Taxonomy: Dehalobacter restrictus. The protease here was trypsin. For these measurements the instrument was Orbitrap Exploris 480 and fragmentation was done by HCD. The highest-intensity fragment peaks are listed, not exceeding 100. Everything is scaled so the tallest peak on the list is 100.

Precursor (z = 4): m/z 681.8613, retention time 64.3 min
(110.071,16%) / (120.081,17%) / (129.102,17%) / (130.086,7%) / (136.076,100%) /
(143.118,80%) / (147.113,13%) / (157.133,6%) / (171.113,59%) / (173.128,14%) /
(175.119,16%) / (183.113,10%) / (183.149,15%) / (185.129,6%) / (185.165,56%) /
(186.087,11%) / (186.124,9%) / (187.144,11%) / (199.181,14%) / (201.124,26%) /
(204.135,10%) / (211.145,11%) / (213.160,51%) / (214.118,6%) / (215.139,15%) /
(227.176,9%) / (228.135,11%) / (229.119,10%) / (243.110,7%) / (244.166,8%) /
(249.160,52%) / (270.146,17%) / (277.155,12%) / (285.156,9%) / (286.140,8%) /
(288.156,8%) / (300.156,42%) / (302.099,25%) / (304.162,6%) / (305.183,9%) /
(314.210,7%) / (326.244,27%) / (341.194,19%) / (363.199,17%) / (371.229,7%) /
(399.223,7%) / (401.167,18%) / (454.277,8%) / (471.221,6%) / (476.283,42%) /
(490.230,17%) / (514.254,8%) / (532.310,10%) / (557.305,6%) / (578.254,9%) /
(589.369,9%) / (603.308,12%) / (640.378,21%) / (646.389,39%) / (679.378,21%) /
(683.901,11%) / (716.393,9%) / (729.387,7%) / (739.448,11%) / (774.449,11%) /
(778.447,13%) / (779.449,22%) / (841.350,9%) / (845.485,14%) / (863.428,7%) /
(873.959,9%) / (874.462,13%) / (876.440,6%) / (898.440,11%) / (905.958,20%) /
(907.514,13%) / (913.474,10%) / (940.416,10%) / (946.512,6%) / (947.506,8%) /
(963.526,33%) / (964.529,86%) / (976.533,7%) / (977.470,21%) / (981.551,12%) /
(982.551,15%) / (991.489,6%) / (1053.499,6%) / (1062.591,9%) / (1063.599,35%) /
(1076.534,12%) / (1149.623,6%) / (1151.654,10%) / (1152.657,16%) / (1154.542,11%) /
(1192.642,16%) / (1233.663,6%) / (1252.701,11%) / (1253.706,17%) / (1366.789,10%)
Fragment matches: 175.12 [y1 +R]; 363.20 [y3 +TS]; 476.28 [y4 +L]; 589.37 [y5 +I]; 646.39 [y6 +G]; 774.45 [y7 +Q]; 845.49 [y8 +A]; 1233.66 [y12]; 905.96 [y17^2+]; 213.16 [b2 +VI]; 326.24 [b3 +L]; 873.96 [y17-CH4SO^2+]; 185.17 [a2]; 110.07 [immonium H]; 874.46 [y17-CH4SO^2+ 13C]
Proposed peptides:
1) VILVGTETTPDDIHGM(ox)LAAQGILTSR [90%]
PTMs: oxidation on M16
Mass error: -0.1 ppm
Share of listed intensity explained: 20%
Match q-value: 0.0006
Precursor neutral mass: 2723.416 Da
Stretches of unproven order: V1-I2, V4-T9, P10-H14, G15-A18, T24-S25
Another precursor seems to contribute: GIEVGQVFNLGTK (2+, m/z 681.37): 147.11 [y1]; 171.11 [b2]; 300.16 [b3]; 305.18 [y3]; 399.22 [b4]; 532.31 [y5]; 679.38 [y6]; 778.45 [y7]; 963.53 [y9]; 1062.59 [y10]